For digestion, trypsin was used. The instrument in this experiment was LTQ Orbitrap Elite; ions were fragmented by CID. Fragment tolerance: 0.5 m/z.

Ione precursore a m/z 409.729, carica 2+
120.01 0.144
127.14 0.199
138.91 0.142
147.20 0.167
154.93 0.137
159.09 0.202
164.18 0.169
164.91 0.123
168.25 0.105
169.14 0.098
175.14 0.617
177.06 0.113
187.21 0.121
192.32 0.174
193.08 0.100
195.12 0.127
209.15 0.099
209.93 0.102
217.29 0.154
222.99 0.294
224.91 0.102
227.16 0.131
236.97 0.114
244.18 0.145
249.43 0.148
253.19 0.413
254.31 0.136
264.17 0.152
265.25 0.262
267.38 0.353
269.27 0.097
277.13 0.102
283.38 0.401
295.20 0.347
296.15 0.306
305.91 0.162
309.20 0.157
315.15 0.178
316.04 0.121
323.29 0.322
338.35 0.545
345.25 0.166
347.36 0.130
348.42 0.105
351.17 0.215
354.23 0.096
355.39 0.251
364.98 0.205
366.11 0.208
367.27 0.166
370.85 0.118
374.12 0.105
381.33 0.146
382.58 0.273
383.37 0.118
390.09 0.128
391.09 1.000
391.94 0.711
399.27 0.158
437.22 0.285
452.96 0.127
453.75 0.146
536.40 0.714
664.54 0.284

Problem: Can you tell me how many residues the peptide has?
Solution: Peptide length = 7 residues.

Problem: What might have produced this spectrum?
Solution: GPQVVYR - almost certain

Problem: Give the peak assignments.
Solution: 127.14 is a(2)+; 175.14 is y(1)+; 265.25 is b(3)-H2O+; 283.38 is b(3)+; 338.35 is y(2)+; 437.22 is y(3)+; 536.40 is y(4)+; 664.54 is y(5)+

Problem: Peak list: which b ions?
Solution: b3.

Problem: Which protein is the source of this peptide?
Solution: Actin-like protein 9 (Actl9, Q8CG27), residues 406 to 412.

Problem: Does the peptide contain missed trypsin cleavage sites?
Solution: Zero.

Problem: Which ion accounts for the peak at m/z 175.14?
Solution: m/z 175.14 is y(1)+: the last residue (R), charge 1+.